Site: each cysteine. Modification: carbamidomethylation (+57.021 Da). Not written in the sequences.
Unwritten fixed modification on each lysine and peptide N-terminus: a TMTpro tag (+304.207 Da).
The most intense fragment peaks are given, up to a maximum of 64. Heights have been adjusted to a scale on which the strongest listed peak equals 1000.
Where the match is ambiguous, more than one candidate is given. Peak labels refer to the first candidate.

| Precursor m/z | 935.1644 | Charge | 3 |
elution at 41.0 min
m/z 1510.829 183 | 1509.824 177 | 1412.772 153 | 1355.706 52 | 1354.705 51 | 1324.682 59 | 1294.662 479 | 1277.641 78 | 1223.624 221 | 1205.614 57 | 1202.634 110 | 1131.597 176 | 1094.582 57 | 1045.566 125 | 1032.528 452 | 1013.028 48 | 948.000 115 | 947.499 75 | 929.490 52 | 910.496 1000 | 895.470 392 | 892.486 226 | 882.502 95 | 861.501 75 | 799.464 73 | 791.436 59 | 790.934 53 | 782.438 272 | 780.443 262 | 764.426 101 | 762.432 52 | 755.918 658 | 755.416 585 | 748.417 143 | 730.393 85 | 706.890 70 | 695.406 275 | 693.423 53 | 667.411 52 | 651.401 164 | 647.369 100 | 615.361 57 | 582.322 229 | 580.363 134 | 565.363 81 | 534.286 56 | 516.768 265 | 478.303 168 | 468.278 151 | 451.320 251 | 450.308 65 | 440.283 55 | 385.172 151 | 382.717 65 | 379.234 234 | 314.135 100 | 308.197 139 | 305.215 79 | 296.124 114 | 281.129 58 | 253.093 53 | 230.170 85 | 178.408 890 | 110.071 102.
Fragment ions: 451.320 is y1, 580.363 is y2, 651.401 is y3, 780.443 is y4, 895.470 is y5, 1032.528 is y6, 516.768 is y6++, 1131.597 is y7, 1202.634 is y8, 1412.772 is y10, 706.890 is y10++, 1509.824 is y11, 755.416 is y11++, 790.934 is y12++, 947.499 is y15++, 468.278 is b1, 582.322 is b2, 695.406 is b3, 782.438 is b4, 910.496 is b5, 1094.582 is b7, 1223.624 is b8, 1294.662 is b9, 762.432 is y4-H2O, 764.426 is b4-H2O, 892.486 is b5-H2O, 1205.614 is b8-H2O, 1277.641 is b9-NH3, 440.283 is a1, 667.411 is a3, 882.502 is a5, 929.490 is precursor-NH3+++, 253.093 is internal HD, 296.124 is internal PSE-H2O, 308.197 is internal PPL, 314.135 is internal PSE, 379.234 is internal APPL, 385.172 is internal PSEA, 478.303 is internal PPLAV, 615.361 is internal PPLAVH, 110.071 is imm(H), 305.215 is cleaved tag, 755.918 is y11++ iso1, 791.436 is y12++ iso1, 948.000 is y15++ iso1, 1510.829 is y11 iso1
What it could be:
* YNLSQPSEAPPLAVHDEAEK - almost certain, 99%
Mods: only the fixed ones | Mass error: +1.0 ppm | Intensity explained: 81% | Cleavages seen: 17 of 19 | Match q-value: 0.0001 | Protein's organism: Homo sapiens | Observed mass: 2802.471 Da | Stretches of unproven order: P6-S7, P11-L12

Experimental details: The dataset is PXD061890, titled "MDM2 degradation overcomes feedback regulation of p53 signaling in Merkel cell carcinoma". Sample origin: Homo sapiens. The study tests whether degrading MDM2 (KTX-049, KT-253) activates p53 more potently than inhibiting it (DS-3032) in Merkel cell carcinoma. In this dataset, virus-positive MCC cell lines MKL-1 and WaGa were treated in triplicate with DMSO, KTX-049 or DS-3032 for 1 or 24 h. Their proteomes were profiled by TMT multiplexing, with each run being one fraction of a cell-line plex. Proteins were proteolysed with trypsin. MS instrument: Orbitrap Fusion Lumos | fragmentation: HCD.